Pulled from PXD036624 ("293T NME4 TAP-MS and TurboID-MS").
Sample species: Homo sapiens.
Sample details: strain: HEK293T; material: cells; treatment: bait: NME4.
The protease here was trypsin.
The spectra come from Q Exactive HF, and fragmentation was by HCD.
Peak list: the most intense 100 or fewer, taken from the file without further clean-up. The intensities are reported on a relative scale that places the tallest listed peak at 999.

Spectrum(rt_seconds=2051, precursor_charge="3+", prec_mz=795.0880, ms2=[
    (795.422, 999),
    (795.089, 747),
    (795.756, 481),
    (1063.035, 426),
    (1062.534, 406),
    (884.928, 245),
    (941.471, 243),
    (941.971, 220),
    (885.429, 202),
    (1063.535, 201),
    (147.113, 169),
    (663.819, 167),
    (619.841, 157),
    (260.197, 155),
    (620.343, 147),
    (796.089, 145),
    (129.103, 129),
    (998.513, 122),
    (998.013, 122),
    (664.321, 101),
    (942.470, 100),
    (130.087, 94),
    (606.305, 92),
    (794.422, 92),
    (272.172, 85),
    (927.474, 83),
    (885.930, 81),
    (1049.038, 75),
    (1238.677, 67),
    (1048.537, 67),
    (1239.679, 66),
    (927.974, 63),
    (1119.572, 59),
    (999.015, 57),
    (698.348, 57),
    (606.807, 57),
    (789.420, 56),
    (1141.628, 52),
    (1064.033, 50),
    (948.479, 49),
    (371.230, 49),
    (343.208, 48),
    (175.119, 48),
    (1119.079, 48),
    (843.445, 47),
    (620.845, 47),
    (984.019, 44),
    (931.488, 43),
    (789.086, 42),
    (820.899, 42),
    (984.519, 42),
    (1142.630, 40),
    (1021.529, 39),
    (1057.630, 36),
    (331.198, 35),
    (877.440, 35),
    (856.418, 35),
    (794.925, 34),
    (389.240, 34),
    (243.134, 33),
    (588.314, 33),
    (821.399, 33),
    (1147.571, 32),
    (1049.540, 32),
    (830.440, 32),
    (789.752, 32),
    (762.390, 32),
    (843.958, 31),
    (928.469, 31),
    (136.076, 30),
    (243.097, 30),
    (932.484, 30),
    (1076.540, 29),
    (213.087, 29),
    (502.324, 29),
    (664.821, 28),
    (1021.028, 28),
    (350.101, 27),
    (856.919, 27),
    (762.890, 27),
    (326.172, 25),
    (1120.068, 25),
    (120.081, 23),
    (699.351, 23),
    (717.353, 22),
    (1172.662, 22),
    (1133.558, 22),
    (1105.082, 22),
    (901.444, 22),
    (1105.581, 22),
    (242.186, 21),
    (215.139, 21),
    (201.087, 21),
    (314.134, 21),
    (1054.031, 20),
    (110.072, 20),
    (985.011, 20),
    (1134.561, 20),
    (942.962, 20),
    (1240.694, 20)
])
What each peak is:
147.113  y1+ +K
260.197  y2+ +I
389.240  y3+ +E
502.324  y4+ +L
1057.630  y11+
1172.662  y12+ +D
1021.028  y19++
343.208  b3+ +VSR
698.348  b6+ +PEE
606.305  b10++
663.819  b11++ +D
820.899  b15++
856.418  b16++ +A
884.928  b17++ +G
941.471  b18++ +L
998.013  b19++ +L
1062.534  b20++ +E
1119.079  b21++ +I
129.103  y1-H2O+
130.087  y1-NH3+
242.186  y2-H2O+
371.230  y3-H2O+
789.086  parent-H2O+++
795.089  parent+++
215.139  internal-EL-CO
243.134  internal-EL
606.807  b10++ M+1
664.321  b11++ M+1
664.821  b11++ M+2
699.351  b6+ M+1
789.420  parent-H2O+++ M+1
789.752  parent-H2O+++ M+2
795.422  parent+++ M+1
795.756  parent+++ M+2
796.089  parent+++ M+3
821.399  b15++ M+1
856.919  b16++ M+1
885.429  b17++ M+1
885.930  b17++ M+2
941.971  b18++ M+1
942.470  b18++ M+2
998.513  b19++ M+1
999.015  b19++ M+2
1021.529  y19++ M+1
1063.035  b20++ M+1
1063.535  b20++ M+2
1064.033  b20++ M+3
1119.572  b21++ M+1
1120.068  b21++ M+2
Ranked matches:
* VSRPEELREDDVGTGAGLLEIK (99%)
Calculated monoisotopic mass: 2382.2391 Da; Mass error: +1.3 ppm; Bond coverage: 11 of 21; Protein match: T-complex protein 1 subunit gamma (CCT3, P49368); Species: Homo sapiens; Residues whose order the peaks leave open: V1-R3, P4-E6, L7-D10, V12-G15